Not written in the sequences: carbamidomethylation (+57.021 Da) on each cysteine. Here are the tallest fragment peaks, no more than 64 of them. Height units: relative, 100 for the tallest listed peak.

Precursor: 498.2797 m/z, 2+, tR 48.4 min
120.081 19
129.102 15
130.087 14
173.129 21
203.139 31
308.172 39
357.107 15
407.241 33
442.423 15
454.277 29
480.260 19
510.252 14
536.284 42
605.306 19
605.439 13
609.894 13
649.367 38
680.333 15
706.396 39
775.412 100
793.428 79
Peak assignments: y2+ 203.139, b3+ 308.172, b4+ 407.241, b5+ 536.284, b6+ 649.367, b7+ 706.396, b8+ 793.428, b8-H2O+ 775.412
Best hit: VAHVELGSLA
Reliability: 99%
Chemical formula: C44H74N12O14; Theoretical neutral mass: 994.5447 Da; Error: +0.1 ppm; Matched intensity: 64%; Precursor neutral mass: 994.545 Da; Order not shown by the fragments: V1-H3, L9-A10

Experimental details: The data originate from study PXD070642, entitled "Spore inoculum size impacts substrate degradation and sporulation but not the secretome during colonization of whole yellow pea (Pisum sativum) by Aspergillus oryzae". Organisms in this study: Lathyrus oleraceus and Aspergillus oryzae RIB40. Conditions of this sample: material: aqueous extract of colonized pea; time: 7 days; medium: whole yellow pea (solid-state fermentation). Proteins were digested with trypsin. Acquisition instrument: Orbitrap Exploris 480.